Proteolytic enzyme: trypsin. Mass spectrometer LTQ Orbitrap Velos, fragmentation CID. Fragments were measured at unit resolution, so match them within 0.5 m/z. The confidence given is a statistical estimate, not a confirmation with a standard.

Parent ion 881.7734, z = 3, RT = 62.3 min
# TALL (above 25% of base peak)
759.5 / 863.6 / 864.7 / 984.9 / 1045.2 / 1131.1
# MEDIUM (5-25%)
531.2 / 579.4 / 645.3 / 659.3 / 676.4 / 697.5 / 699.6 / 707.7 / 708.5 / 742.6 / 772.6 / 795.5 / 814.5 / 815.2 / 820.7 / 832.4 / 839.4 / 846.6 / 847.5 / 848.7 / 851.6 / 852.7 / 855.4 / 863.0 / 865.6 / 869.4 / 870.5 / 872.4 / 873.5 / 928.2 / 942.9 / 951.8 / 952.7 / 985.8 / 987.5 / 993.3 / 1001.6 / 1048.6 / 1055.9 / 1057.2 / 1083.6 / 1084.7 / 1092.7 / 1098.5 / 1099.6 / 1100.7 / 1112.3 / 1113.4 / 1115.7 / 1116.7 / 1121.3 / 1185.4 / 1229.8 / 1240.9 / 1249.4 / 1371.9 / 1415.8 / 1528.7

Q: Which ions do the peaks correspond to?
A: y6 759.5, y7 872.4, y9 1115.7, y5 645.3, b11 1229.8, y18++ or b19++ 1057.2, b22++ 1249.4, b20++ 1121.3, y13++ or b7 772.6, y4 or b5 531.2, b21++ 1185.4, y8 1001.6, y9-NH3 1098.5, b13 1415.8, b6 659.3, b10-NH3 or y19-H2O++ 1083.6, y17++ 993.3, y9 isotope 1116.7, y7 isotope 873.5, b20-H2O++ 1112.3, y7-NH3 855.4, y19++ 1092.7, b9 987.5, b14 1528.7, b8-NH3 869.4, b17++ 942.9

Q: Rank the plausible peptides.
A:
#1 ALM(+15.99)QAQLNTLEGEINELNNQQQK 99%

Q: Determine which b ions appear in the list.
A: b6, b9, b11, b13, b14, b17, b20, b21 and b22.